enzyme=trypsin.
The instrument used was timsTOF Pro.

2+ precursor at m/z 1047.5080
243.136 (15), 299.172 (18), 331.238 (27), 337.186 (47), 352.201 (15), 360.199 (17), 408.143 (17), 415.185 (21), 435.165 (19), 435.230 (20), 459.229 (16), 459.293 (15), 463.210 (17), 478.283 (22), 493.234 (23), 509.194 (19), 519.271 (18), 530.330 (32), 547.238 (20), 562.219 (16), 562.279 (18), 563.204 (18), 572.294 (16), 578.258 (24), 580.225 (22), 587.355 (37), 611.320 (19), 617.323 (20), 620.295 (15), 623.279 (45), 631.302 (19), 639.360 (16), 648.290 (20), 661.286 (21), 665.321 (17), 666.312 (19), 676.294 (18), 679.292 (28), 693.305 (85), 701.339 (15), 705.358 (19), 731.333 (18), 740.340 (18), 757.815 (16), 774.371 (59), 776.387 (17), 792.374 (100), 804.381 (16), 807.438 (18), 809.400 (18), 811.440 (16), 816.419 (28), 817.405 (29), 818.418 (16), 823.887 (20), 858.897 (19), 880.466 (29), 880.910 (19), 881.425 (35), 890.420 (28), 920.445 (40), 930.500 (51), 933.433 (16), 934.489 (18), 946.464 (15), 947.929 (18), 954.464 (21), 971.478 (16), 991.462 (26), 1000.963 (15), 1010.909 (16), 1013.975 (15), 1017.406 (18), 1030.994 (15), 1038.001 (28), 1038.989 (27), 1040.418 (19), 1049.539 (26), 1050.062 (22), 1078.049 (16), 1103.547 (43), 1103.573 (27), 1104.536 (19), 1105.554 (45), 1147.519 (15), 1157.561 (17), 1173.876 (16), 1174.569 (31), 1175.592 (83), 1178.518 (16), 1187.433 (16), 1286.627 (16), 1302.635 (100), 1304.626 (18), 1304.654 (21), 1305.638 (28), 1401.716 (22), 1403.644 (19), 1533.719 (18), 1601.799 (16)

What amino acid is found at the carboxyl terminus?
Lysine, i.e. K.

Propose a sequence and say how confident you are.
LTYDEAVQAC[+71.0371]LNDGAQIAK [0.99]

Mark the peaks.
y_3 at 331.238; y_4 at 459.293; y_5 at 530.330; y_6 at 587.355; y_8 at 816.419; y_10 at 1103.547; y_11 at 1174.569; y_12 at 1302.635; y_13 at 1401.716; y_15 at 1601.799; b_4 at 493.234; b_6 at 693.305; b_7 at 792.374; b_8 at 920.445; b_9 at 991.462; y_11-NH3 at 1157.561; b_3-H2O at 360.199; b_7-H2O at 774.371; b_10-H2O at 1147.519; precursor-NH3++ at 1038.989; int AVQ at 299.172; int YDE at 408.143; int DEAV at 415.185

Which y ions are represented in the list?
y3, y4, y5, y6, y8, y10, y11, y12, y13 and y15.